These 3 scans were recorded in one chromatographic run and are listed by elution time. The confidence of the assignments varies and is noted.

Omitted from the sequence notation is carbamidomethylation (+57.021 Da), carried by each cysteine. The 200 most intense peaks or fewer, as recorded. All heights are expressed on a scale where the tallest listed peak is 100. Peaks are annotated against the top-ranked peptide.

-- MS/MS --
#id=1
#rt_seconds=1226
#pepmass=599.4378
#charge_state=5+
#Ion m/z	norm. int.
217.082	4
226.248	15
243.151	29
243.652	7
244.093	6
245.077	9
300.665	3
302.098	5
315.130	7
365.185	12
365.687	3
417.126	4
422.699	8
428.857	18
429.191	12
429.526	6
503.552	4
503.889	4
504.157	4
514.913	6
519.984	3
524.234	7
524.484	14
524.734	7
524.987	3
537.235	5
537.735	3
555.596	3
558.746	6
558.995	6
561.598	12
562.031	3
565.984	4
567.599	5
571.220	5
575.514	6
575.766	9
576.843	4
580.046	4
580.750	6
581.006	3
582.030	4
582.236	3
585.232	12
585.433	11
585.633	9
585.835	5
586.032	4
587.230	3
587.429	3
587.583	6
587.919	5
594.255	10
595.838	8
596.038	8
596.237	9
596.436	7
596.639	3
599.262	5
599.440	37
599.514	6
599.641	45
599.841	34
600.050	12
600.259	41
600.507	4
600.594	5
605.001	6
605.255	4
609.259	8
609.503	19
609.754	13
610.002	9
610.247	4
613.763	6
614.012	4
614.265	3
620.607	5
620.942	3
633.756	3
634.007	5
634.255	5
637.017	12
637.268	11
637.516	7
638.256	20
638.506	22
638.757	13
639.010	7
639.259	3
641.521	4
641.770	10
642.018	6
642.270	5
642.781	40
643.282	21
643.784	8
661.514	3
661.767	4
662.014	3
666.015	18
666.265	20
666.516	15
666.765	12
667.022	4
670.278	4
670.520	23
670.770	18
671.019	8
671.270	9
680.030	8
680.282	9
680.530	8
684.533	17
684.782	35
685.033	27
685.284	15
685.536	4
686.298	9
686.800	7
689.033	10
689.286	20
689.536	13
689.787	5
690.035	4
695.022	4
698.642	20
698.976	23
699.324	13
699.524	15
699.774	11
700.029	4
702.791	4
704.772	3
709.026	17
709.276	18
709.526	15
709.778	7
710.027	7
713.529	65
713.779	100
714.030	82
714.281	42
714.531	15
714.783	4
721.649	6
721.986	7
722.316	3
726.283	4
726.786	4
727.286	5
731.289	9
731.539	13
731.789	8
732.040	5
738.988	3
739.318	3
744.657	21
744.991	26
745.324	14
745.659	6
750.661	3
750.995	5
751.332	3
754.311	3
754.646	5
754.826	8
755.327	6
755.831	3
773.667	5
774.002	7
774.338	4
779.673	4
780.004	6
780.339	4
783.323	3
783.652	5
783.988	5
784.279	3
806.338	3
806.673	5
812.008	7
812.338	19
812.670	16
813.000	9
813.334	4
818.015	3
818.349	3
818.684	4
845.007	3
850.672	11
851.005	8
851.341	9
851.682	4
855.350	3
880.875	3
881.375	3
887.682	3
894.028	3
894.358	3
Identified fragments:
243.151: y4++
300.665: y5++
365.185: y6++
422.699: y7++
537.235: y10++
594.255: y11++
642.781: y12++
428.857: y12+++
686.298: y13++
754.826: y14++
503.552: y14+++
812.338: y15++
880.875: y16++
587.583: y16+++
620.607: y17+++
698.642: y19+++
754.311: y20+++
783.323: y21+++
850.672: y23+++
585.232: y27^5
315.130: b4+
595.838: parent-H2O^5
596.038: parent-NH3^5
599.440: parent^5
243.652: y4++ isotope
365.687: y6++ isotope
429.191: y12+++ isotope
429.526: y12+++ 2nd isotope
503.889: y14+++ isotope
537.735: y10++ isotope
585.433: y27^5 isotope
585.633: y27^5 2nd isotope
585.835: y27^5 3rd isotope
587.919: y16+++ isotope
596.237: parent-NH3^5 isotope
596.436: parent-NH3^5 2nd isotope
596.639: parent-NH3^5 3rd isotope
599.641: parent^5 isotope
599.841: parent^5 2nd isotope
620.942: y17+++ isotope
643.282: y12++ isotope
643.784: y12++ 2nd isotope
686.800: y13++ isotope
698.976: y19+++ isotope
754.646: y20+++ isotope
755.327: y14++ isotope
755.831: y14++ 2nd isotope
783.652: y21+++ isotope
783.988: y21+++ 2nd isotope
851.005: y23+++ isotope
851.341: y23+++ 2nd isotope
851.682: y23+++ 3rd isotope
881.375: y16++ isotope
Sequences that fit:
* AAGDEDSSS[Phospho]PHVHDHSPNGGDDEDGRPR | 60%
* AAGDEDS[Phospho]SSPHVHDHSPNGGDDEDGRPR | 20%
* AAGDEDSS[Phospho]SPHVHDHSPNGGDDEDGRPR | 15%
The doubt is over which residue is modified.

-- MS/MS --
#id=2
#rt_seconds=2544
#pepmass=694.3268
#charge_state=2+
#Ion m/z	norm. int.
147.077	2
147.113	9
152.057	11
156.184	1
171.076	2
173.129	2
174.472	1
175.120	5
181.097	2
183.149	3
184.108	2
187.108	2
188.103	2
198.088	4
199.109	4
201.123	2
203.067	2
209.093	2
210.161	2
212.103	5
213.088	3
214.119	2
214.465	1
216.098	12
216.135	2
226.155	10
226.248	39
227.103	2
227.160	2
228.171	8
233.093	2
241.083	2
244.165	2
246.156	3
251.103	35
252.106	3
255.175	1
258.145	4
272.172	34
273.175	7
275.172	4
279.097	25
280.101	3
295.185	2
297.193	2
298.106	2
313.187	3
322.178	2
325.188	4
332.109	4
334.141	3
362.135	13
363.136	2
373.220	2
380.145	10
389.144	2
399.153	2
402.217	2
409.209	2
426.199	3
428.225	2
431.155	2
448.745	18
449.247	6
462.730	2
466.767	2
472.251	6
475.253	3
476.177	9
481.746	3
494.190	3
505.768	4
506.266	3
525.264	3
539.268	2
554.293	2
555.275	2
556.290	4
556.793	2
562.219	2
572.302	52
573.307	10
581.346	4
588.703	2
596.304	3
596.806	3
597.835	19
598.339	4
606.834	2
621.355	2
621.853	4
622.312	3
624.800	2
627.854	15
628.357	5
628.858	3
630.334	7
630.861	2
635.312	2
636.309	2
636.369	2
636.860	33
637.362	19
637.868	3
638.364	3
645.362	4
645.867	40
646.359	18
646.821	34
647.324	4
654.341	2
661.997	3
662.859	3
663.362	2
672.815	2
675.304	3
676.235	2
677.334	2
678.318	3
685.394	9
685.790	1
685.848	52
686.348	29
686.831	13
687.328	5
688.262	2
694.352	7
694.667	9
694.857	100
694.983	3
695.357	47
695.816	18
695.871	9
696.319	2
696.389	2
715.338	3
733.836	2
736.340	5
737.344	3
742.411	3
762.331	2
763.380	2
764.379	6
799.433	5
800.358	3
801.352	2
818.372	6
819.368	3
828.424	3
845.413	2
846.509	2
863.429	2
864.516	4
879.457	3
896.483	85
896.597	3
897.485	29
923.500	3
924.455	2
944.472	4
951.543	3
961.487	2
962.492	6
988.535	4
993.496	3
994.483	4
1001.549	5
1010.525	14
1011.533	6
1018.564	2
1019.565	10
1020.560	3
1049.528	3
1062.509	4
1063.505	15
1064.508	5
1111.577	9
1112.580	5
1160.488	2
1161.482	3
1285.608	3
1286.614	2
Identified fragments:
175.120: y1+
246.156: y2+
472.251: y4+
635.312: y5+
763.380: y6+
993.496: y8+
1160.488: y9+
228.171: b2+
845.413: y7-NH3+
1062.509: y9-H3PO4+
210.161: b2-H2O+
297.193: b3-H3PO4+
428.225: b4-H3PO4+
Sequences that fit:
* VKS[Phospho]MVQYPEAR | 90%
Theoretical neutral mass: 1386.6367 Da; Mass error: +1.7 ppm; Intensity explained: 3%; Backbone bonds with an ion: 7 of 10

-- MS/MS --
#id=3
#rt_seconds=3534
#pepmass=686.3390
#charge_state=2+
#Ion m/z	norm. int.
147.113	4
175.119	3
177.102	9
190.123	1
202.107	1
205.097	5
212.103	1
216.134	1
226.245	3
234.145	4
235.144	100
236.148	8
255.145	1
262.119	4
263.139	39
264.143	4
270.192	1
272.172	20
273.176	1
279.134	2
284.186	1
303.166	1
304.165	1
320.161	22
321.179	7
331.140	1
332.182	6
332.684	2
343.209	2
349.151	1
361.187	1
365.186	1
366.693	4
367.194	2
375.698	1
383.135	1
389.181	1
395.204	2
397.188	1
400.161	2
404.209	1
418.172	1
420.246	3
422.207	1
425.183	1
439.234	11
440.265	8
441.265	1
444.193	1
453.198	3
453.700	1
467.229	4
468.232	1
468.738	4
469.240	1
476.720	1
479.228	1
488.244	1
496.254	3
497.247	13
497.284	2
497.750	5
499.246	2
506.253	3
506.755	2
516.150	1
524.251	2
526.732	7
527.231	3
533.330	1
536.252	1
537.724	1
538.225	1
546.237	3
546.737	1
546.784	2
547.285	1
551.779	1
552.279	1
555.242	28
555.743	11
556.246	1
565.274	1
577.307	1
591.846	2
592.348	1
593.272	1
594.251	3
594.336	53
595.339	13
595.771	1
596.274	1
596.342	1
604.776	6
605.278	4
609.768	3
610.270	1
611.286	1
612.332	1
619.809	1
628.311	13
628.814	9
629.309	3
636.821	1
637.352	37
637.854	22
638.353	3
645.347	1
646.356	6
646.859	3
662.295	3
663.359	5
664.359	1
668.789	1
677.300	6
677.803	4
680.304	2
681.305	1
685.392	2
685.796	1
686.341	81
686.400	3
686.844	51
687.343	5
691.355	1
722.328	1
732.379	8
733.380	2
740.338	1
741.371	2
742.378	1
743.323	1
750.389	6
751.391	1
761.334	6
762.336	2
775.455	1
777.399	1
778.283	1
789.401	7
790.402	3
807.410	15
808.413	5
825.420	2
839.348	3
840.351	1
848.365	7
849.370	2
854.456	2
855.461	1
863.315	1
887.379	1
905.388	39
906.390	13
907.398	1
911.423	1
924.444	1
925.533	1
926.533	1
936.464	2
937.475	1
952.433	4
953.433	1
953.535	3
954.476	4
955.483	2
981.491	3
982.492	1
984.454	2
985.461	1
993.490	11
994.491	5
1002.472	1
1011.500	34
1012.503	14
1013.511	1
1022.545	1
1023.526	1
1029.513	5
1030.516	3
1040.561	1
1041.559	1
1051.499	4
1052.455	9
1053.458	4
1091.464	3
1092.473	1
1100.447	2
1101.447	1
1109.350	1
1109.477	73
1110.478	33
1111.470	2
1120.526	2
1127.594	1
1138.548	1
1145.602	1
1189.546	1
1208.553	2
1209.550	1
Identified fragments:
147.113: y1+
234.145: y2+
321.179: y3+
420.246: y4+
533.330: y5+
775.455: y7+
270.192: b2+
839.348: b6+
952.433: b7+
476.720: b7++
1051.499: b8+
216.134: y2-H2O+
303.166: y3-H2O+
645.347: y6-NH3+
924.444: y8-H2O+
499.246: b4-H3PO4+
612.332: b5-H3PO4+
741.371: b6-H3PO4+
854.456: b7-H3PO4+
1040.561: b9-H3PO4+
1120.526: b9-H2O+
1127.594: b10-H3PO4+
604.776: b10-NH3++
637.352: parent-H3PO4++
686.341: parent++
605.278: b10-NH3++ isotope
637.854: parent-H3PO4++ isotope
638.353: parent-H3PO4++ 2nd isotope
686.844: parent++ isotope
687.343: parent++ 2nd isotope
742.378: b6-H3PO4+ isotope
840.351: b6+ isotope
855.461: b7-H3PO4+ isotope
953.433: b7+ isotope
1041.559: b9-H3PO4+ isotope
Sequences that fit:
* RICS[Phospho]LEIVSSK | 90%
Theoretical neutral mass: 1370.6629 Da; Mass error: +0.4 ppm; Intensity explained: 23%; Backbone bonds with an ion: 7 of 10

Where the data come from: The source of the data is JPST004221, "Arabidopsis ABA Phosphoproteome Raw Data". Organism of origin: Arabidopsis thaliana. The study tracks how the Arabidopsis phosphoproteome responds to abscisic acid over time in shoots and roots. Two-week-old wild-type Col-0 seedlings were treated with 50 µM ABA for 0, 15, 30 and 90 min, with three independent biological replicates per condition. Sample conditions: strain: Col-0; genotype: wild type; material: root; treatment: abscisic acid (ABA); dose: 50 µM; time: 0 min; extract: phosphopeptide enrichment (HAMMOC). Digested with trypsin. Fragmentation: HCD; instrument: Q Exactive.